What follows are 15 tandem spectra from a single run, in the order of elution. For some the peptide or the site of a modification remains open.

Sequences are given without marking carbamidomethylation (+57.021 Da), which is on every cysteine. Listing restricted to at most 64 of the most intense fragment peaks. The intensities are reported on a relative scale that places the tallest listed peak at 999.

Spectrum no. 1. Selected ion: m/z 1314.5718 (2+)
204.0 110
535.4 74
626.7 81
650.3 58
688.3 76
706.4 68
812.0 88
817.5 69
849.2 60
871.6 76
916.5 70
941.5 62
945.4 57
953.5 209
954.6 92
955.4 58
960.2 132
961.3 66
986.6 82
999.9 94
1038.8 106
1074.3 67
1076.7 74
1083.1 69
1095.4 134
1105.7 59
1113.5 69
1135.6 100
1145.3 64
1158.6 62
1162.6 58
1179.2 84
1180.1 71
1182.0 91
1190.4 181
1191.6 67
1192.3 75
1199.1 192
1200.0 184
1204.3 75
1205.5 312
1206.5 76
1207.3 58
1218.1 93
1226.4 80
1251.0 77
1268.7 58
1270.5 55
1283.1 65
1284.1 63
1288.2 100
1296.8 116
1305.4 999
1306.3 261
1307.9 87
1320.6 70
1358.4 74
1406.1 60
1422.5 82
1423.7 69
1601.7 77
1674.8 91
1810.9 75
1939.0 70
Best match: ETPHSHQPQHQDHDSSESGMLSR as its M+1 isotope, 0.90
Formula: C105H159N37O41S; Bonds covered: 8 of 22; Source protein: Glutaminase liver isoform, mitochondrial (GLS2, Q9UI32); Residues: 49-71; Taxon: Homo sapiens
Explained peaks:
mz,ion
650.3,y6
817.5,b7
953.5,y9
954.6,y9 13C
1038.8,y18^2
1162.6,b10-NH3
1199.1,y21^2
1205.5,y11
1206.5,y11 13C
1218.1,b22-H2O^2
1305.4,precursor-H2O^2
1307.9,b11
1320.6,y12
1422.5,b12
1423.7,b12 13C
1674.8,b14
1810.9,y16
1939.0,y17

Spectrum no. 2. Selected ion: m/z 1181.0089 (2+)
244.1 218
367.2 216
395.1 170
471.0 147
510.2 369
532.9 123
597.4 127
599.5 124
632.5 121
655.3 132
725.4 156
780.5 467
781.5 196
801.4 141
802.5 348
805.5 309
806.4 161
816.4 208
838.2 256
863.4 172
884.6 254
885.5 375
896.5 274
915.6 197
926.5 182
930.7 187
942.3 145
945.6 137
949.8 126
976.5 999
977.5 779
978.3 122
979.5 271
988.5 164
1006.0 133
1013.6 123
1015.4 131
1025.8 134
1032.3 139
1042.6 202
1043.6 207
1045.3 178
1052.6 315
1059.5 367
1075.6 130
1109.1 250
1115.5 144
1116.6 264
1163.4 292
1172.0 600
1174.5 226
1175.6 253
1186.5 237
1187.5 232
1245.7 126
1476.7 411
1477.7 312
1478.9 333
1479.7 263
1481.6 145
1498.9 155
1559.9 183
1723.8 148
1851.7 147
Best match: GSLHDSGVEYEAHSDDKCEPK as its M+1 isotope, 0.99
Formula: C97H146N28O39S; Bonds covered: 8 of 20; Source protein: Sodium-coupled neutral amino acid transporter 4 (SLC38A4, Q969I6); Residues: 304-324; Taxon: Homo sapiens
Explained peaks:
mz,ion
244.1,y2
367.2,a4
395.1,b4
510.2,b5
597.4,b6
725.4,a8
1045.3,b10
1115.5,y9
1172.0,precursor-H2O^2
1174.5,b11
1186.5,y10
1245.7,b12
1478.9,y12

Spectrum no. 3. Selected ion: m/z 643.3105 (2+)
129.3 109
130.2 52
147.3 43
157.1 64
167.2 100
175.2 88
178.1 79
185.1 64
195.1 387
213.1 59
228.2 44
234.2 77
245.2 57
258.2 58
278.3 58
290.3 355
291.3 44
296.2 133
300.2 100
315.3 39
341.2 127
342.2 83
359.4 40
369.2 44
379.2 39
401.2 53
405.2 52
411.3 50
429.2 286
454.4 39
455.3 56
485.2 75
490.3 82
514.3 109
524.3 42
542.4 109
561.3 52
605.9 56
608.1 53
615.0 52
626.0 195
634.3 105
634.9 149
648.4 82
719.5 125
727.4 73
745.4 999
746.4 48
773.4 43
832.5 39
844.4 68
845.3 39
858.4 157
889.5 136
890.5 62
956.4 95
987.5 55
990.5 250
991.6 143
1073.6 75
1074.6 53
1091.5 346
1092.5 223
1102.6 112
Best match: GHTTGLSLNN[Deamidated]DR, 0.98
Formula: C51H84N18O21; Bonds covered: 9 of 11; Source protein: Microsomal triglyceride transfer protein large subunit (MTTP, P55157); Residues: 21-32; Taxon: Homo sapiens
Explained peaks:
mz,ion
157.1,y1-H2O
167.2,a2
175.2,y1
178.1,b2-NH3
195.1,b2
278.3,b3-H2O
290.3,y2
296.2,b3
369.2,a4
379.2,b4-H2O
405.2,y3
615.0,y11^2
634.3,precursor-H2O^2
719.5,y6
832.5,y7
889.5,y8
890.5,y8 13C
990.5,y9
991.6,y9 13C
1073.6,y10-H2O
1091.5,y10
1092.5,y10 13C

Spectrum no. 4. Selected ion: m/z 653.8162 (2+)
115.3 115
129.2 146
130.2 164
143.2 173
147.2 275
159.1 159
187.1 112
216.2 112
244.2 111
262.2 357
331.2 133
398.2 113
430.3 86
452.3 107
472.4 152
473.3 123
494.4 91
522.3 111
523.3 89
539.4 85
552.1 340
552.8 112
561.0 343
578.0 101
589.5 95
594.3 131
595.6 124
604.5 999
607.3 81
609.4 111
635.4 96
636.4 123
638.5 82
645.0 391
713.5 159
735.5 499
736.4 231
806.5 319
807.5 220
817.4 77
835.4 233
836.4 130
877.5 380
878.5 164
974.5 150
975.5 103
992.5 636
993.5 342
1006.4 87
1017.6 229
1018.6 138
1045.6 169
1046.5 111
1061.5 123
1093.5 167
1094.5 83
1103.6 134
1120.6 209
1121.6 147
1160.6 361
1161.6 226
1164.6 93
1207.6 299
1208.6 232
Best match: VSQDAAPGSPLDK, carrying a sodium ion in place of a proton (+21.982 Da) at an undetermined site, 0.90
Source protein: Hydroxymethylglutaryl-CoA synthase, mitochondrial (HMGCS2, P54868); Residues: 425-437; Taxon: Homo sapiens
Explained peaks:
mz,ion
129.2,y1-H2O
130.2,y1-NH3
147.2,y1
159.1,a2
187.1,b2
244.2,y2-H2O
262.2,y2
452.3,b4
472.4,y4
561.0,y11^2
594.3,b6
604.5,y12^2
645.0,precursor-H2O^2
713.5,y7
817.4,b9-H2O
835.4,b9
836.4,b9 13C
974.5,y10-H2O
992.5,y10
993.5,y10 13C
1017.6,a11
1045.6,b11
1046.5,b11 13C
1103.6,y11-NH3
1120.6,y11
1121.6,y11 13C
1160.6,b12
1161.6,b12 13C
1207.6,y12
1208.6,y12 13C

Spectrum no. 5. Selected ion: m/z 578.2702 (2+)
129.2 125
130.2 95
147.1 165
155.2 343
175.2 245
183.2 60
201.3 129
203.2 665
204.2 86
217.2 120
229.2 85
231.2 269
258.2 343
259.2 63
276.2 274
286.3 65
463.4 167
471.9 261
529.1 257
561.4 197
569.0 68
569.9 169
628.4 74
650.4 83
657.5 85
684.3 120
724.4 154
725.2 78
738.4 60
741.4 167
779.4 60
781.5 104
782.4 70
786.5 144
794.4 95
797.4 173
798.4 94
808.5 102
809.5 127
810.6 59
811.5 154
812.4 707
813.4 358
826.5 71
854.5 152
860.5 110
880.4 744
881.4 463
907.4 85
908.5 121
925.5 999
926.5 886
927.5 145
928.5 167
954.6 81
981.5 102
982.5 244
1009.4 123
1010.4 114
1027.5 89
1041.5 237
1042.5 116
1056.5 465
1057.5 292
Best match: VMIGENVDEK, carrying a sodium ion in place of a proton (+21.982 Da) at an undetermined site, 0.90
Source protein: Carbamoyl-phosphate synthase [ammonia], mitochondrial (CPS1, P31327); Residues: 1282-1291; Taxon: Homo sapiens
Explained peaks:
mz,ion
129.2,y1-H2O
147.1,y1
203.2,a2
231.2,b2
258.2,y2-H2O
276.2,y2
463.4,y8^2
738.4,y6-NH3
794.4,y7-H2O
812.4,y7
813.4,y7 13C
880.4,b8
881.4,b8 13C
907.4,y8-H2O
908.5,y8-NH3
925.5,y8
981.5,a9
1009.4,b9
1056.5,y9
1057.5,y9 13C

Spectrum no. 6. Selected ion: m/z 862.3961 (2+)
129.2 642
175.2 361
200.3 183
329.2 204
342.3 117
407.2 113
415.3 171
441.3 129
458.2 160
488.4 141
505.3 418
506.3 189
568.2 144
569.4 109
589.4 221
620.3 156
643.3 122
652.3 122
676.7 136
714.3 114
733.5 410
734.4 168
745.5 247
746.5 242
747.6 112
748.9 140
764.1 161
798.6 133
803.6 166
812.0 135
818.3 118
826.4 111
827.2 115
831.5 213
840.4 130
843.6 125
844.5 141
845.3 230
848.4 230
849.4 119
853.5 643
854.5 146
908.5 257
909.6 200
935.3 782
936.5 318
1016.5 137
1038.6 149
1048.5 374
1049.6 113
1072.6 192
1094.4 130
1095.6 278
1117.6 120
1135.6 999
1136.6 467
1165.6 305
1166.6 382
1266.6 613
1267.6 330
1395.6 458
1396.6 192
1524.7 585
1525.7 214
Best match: AKEEMSLSDLN[Deamidated]SQDR, 0.95
Formula: C68H114N20O30S; Bonds covered: 11 of 14; Source protein: Starch-binding domain-containing protein 1 (STBD1, O95210); Residues: 183-197; Taxon: Homo sapiens
Explained peaks:
mz,ion
175.2,y1
200.3,b2
329.2,b3
441.3,b4-NH3
458.2,b4
505.3,y4
506.3,y4 13C
568.2,y10^2
589.4,b5
620.3,y5
733.5,y6
734.4,y6 13C
848.4,y7
849.4,y7 13C
853.5,precursor-H2O^2
935.3,y8
936.5,y8 13C
1048.5,y9
1049.6,y9 13C
1117.6,y10-H2O
1135.6,y10
1136.6,y10 13C
1266.6,y11
1267.6,y11 13C
1395.6,y12
1396.6,y12 13C
1524.7,y13
1525.7,y13 13C

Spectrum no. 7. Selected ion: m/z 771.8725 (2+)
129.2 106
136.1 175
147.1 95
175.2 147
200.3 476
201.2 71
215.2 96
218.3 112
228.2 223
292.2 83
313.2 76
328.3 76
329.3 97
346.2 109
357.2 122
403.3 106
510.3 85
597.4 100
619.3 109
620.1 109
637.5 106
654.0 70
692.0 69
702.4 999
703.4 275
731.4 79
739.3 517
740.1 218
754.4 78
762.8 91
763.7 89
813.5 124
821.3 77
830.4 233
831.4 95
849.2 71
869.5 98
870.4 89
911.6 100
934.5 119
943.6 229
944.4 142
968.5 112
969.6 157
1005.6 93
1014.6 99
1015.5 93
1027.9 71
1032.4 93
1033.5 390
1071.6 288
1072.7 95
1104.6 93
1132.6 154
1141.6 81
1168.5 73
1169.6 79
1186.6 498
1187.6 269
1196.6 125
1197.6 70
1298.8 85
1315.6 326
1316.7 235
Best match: NLEN[Deamidated]GALQPSDLDR, 0.98
Formula: C63H103N19O26; Bonds covered: 9 of 13; Source protein: Serine/threonine-protein kinase 24 (STK24, Q9Y6E0); Residues: 348-361; Taxon: Homo sapiens
Explained peaks:
mz,ion
175.2,y1
200.3,a2
228.2,b2
329.3,a3
357.2,b3
403.3,y3
702.4,y6
703.4,y6 13C
762.8,precursor-H2O^2
813.5,a8 or y7-NH3
830.4,y7
831.4,y7 13C
943.6,y8
944.4,y8 13C
1014.6,y9
1071.6,y10
1072.7,y10 13C
1168.5,y11-H2O
1169.6,y11-NH3
1186.6,y11
1187.6,y11 13C
1315.6,y12
1316.7,y12 13C

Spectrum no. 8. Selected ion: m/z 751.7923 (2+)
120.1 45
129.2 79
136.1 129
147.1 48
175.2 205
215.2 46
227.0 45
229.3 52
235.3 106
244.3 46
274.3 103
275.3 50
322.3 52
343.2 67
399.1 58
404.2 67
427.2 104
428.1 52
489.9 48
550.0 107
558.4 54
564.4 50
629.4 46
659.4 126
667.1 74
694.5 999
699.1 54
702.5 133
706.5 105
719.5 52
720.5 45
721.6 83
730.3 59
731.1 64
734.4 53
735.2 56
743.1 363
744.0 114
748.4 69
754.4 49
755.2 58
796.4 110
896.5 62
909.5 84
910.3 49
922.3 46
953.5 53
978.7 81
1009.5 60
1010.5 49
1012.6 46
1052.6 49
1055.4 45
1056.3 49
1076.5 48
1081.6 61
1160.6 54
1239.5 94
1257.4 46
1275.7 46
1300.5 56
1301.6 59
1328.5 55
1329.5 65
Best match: DCEQAENWMAAR plus a sodium ion in place of a proton (+21.982 Da), site not determined, 0.90
Source protein: Spectrin alpha chain, non-erythrocytic 1 (SPTAN1, Q13813); Residues: 1453-1464; Taxon: Homo sapiens
Explained peaks:
mz,ion
175.2,y1
229.3,y2-NH3
550.0,y9^2
694.5,y11^2
743.1,precursor-H2O^2
748.4,y6
755.2,b6
953.5,y8-NH3
1055.4,b8
1081.6,y9-NH3
1239.5,b10-H2O
1257.4,b10
1300.5,a11
1328.5,b11

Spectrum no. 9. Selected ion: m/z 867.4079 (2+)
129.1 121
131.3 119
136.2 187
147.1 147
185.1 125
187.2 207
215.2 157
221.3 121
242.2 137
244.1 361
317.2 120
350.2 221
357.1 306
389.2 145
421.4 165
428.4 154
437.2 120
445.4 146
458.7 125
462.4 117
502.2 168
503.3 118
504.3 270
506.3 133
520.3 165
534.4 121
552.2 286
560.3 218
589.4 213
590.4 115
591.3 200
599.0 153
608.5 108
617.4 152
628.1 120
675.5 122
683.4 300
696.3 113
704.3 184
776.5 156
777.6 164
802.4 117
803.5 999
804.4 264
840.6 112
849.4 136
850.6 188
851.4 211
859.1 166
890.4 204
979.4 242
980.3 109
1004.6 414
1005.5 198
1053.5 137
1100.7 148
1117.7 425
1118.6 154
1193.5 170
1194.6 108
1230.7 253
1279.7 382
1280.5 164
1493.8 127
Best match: GGEMEILNNTDN[Deamidated]QGIK, 0.95
Formula: C70H116N20O29S; Bonds covered: 11 of 15; Source protein: Ras GTPase-activating-like protein IQGAP2 (IQGAP2, Q13576); Residues: 857-872; Taxon: Homo sapiens
Explained peaks:
mz,ion
129.1,y1-H2O
147.1,y1
242.2,y2-H2O
244.1,b3
317.2,y3
357.1,b4-H2O
428.4,y4-NH3
445.4,y4
504.3,b5
560.3,y5
589.4,a6
617.4,b6
675.5,y6
776.5,y7
890.4,y8
1004.6,y9
1005.5,y9 13C
1117.7,y10
1118.6,y10 13C
1230.7,y11

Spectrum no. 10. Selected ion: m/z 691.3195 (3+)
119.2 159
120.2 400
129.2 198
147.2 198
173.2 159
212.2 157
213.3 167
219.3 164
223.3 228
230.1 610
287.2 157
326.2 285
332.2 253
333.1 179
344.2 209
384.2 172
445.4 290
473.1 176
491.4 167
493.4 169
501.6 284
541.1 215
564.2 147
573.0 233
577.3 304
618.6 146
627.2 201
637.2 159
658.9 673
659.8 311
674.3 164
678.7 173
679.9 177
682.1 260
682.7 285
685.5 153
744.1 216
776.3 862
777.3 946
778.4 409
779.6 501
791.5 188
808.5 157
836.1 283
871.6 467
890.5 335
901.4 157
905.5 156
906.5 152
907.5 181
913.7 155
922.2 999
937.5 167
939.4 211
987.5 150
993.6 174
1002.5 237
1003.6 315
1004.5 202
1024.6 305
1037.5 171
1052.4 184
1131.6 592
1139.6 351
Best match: TQTAIASEDMPNTLTEAEK + a sodium ion in place of a proton (+21.982 Da) (site open), 0.90
Source protein: Spectrin beta chain, non-erythrocytic 1 (SPTBN1, Q01082); Residues: 1081-1099; Taxon: Homo sapiens
Explained peaks:
mz,ion
129.2,y1-H2O
147.2,y1
212.2,b2-H2O
230.1,b2
384.2,b4-H2O
501.6,y9^2
577.3,y5
685.5,precursor-H2O^3
744.1,y13^2
779.6,y14^2
791.5,y7
836.1,y15^2
871.6,y16^2
905.5,y8
922.2,y17^2
939.4,b9
1002.5,y9
1052.4,b10-H2O

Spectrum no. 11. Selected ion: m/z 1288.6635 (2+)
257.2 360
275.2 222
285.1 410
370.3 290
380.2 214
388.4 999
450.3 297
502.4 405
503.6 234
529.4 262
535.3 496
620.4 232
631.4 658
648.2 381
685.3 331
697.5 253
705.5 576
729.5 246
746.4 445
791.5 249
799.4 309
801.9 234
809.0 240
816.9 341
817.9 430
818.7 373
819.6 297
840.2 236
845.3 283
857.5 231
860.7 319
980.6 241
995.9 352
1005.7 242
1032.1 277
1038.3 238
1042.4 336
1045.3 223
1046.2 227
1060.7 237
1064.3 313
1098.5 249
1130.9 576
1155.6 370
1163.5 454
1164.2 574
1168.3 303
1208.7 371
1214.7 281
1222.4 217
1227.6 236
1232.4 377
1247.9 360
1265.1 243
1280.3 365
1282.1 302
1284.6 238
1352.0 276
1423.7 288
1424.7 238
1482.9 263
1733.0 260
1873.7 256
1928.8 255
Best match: IHHFLGISTFSQYTVVDENAVAK, 0.99
Formula: C118H178N30O35; Bonds covered: 11 of 22; Source protein: Alcohol dehydrogenase 1A (ADH1A, P07327); Residues: 138-160; Taxon: Homo sapiens
Explained peaks:
mz,ion
370.3,b3-H2O or y4-H2O
388.4,y4 or b3
502.4,y5
535.3,b4
620.4,a5
631.4,y6
648.2,b5
705.5,b6
729.5,y7-NH3
746.4,y7
845.3,y8
1038.3,b18^2
1130.9,b20^2
1208.7,y11
1232.4,y22^2
1423.7,y13
1424.7,y13 13C

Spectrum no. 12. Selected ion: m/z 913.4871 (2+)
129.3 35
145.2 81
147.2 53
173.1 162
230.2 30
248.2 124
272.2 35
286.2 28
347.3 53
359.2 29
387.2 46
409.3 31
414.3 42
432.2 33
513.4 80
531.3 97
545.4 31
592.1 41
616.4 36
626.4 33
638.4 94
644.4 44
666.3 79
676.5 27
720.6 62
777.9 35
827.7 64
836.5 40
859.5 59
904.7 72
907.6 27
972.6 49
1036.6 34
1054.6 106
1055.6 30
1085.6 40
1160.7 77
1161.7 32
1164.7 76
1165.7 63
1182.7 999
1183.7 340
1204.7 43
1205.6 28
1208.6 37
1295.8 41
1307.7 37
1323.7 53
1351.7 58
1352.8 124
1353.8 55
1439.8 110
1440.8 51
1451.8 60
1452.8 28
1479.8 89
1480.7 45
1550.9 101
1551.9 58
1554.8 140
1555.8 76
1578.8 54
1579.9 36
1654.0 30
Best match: none found

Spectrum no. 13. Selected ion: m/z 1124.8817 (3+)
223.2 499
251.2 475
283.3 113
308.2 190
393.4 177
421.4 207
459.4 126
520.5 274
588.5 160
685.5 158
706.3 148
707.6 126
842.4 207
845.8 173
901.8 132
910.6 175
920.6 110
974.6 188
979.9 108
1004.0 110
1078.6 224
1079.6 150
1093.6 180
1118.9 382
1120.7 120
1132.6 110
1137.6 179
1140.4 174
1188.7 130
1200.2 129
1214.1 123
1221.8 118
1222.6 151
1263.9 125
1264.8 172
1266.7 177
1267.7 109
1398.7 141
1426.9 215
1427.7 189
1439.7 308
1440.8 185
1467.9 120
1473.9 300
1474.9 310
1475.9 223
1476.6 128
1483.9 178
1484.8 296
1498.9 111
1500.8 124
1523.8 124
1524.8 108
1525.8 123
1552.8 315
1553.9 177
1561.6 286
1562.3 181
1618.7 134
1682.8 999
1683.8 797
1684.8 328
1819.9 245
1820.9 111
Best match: HLGIVGECNIQ[Deamidated]FALHPTSMEYCIIEVNAR, 0.50; else HLGIVGECNIQFALHPTSMEYCIIEVNAR as its M+1 isotope, 0.25
Either deamidation, or the instrument picked a heavier isotope.
Explained peaks for the first candidate:
mz,ion
223.2,a2
251.2,b2
308.2,b3
421.4,b4
459.4,y4
520.5,b5
588.5,y5
685.5,b12^2
706.3,b7
910.6,y15^2
974.6,y8
1093.6,b10
1137.6,y9
1140.4,y19^2
1200.2,b21^2
1222.6,b11
1266.7,y10
1267.7,y10 13C
1398.7,y23^2
1467.9,y25-H2O^2
1476.6,y25^2
1484.8,y12
1552.8,y27-H2O^2
1561.6,y27^2
1618.7,y28^2
1682.8,y14
1683.8,y14 13C
1819.9,y15
1820.9,y15 13C

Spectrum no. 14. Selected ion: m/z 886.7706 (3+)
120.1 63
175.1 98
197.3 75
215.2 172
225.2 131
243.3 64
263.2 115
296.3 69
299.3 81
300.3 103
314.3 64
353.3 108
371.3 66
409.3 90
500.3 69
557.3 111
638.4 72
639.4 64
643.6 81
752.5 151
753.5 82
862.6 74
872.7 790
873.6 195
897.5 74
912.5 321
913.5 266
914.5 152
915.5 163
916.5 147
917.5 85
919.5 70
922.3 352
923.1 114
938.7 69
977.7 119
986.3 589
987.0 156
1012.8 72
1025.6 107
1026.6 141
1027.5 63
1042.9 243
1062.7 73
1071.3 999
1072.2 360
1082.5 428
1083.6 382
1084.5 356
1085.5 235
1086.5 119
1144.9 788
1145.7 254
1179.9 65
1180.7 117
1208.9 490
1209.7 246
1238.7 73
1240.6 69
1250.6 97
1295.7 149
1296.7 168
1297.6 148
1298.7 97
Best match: ELGAFGLQVPSELGGVGLCNTQYAR plus a sodium ion in place of a proton (+21.982 Da), site not determined, 0.90
Source protein: Very long-chain specific acyl-CoA dehydrogenase, mitochondrial (ACADVL, P49748); Residues: 138-162; Taxon: Homo sapiens
Explained peaks:
mz,ion
120.1,F immonium
175.1,y1
215.2,a2
225.2,b2-H2O
243.3,b2
300.3,b3
353.3,b4-H2O
371.3,b4
409.3,y3
500.3,b5-H2O
557.3,b6-H2O
638.4,y5
752.5,y6
753.5,y6 13C
872.7,y16^2
897.5,b9-H2O
912.5,y7
915.5,b9
922.3,y17^2
986.3,y18^2
1025.6,y8
1042.9,y19^2
1071.3,y20^2
1082.5,y9
1144.9,y21^2
1208.9,y23^2
1238.7,y11
1250.6,b12
1295.7,y12

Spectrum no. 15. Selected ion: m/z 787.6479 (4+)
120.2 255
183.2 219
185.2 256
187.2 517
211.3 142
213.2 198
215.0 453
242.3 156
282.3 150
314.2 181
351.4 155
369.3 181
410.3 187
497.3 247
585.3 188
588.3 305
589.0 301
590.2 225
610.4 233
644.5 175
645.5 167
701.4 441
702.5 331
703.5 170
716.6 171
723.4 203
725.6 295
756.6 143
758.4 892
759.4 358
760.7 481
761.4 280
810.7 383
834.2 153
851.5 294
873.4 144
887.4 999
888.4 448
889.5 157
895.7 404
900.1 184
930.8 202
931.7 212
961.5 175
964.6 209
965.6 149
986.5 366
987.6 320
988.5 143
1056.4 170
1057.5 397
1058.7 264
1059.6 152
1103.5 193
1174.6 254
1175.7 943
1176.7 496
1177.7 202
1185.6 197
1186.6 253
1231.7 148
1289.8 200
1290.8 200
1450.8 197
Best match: LVN[Deamidated]SVAGCADDALAGLVACNPNLQLLQGHR, 0.85
Formula: C132H219N41O44S2; Bonds covered: 17 of 29; Source protein: Triokinase/FMN cyclase (TKFC, Q3LXA3); Residues: 6-35; Taxon: Homo sapiens
Explained peaks:
mz,ion
185.2,a2 or y3^2
213.2,b2
369.3,y3
497.3,y4
585.3,b6
610.4,y5
644.5,b13^2
723.4,y6
725.6,y12^2
810.7,y14^2
851.5,y7
873.4,b9
895.7,y16^2
930.8,y17^2
964.6,y8
965.6,y8 13C
1103.5,b11
1174.6,b12
1175.7,y10
1176.7,y10 13C
1289.8,y11
1290.8,y11 13C

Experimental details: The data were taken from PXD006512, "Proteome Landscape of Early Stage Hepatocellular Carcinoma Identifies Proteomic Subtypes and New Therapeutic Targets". Species of origin: Homo sapiens. Cleaved with trypsin. Instrument: Orbitrap Fusion, HCD. MS2 resolution: low (0.5 m/z tolerance).